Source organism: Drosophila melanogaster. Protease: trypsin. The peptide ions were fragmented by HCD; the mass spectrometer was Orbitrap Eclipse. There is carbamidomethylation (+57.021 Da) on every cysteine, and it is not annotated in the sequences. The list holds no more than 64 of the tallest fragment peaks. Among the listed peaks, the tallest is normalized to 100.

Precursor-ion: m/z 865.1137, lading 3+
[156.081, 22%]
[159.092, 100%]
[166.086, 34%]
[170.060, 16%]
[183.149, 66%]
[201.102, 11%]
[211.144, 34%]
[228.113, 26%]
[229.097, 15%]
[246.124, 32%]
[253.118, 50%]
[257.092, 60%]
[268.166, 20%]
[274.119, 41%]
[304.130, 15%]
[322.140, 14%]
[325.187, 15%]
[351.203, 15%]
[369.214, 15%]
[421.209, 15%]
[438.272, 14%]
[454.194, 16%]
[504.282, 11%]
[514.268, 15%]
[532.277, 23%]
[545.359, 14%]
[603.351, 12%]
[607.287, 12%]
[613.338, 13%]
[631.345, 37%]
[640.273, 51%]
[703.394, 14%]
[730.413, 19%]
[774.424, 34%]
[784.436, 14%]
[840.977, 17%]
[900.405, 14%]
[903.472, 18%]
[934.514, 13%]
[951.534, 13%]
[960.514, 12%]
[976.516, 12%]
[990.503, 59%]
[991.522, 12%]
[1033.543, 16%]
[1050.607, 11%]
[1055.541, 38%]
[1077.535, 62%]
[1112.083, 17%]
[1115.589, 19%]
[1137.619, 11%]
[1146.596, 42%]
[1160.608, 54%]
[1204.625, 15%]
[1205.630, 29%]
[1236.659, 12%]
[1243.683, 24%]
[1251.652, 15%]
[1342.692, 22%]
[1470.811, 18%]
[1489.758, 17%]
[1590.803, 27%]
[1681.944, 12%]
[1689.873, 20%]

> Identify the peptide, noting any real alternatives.
WSPLGTYVVTFHKPGVAIWGGSSF (high)

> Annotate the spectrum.
159.092,W immonium
166.086,y1
183.149,internal-PL-28
211.144,internal-PL
246.124,a2
253.118,y2
268.166,internal-PLG
274.119,b2
322.140,y3-18
325.187,internal-PGVA
369.214,internal-PLGT
421.209,internal-GTYV
438.272,internal-PGVAI
454.194,y5
532.277,internal-PLGTY
631.345,internal-PLGTYV
640.273,y6
976.516,y18^2
1055.541,y20^2
1077.535,y11
1112.083,y21^2
1160.608,y22^2
1205.630,y12
1342.692,y13
1489.758,y14
1590.803,y15
1689.873,y16

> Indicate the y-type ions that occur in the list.
y1, y2, y5, y6, y11, y12, y13, y14, y15, y16, y18, y20, y21 and y22.

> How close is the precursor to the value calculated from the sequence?
m/z calculated: 865.1128. Resulting error: +1.1 ppm.

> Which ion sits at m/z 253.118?
The m/z 253.118 peak is y2, meaning the last 2 residues (SF), charge 1+.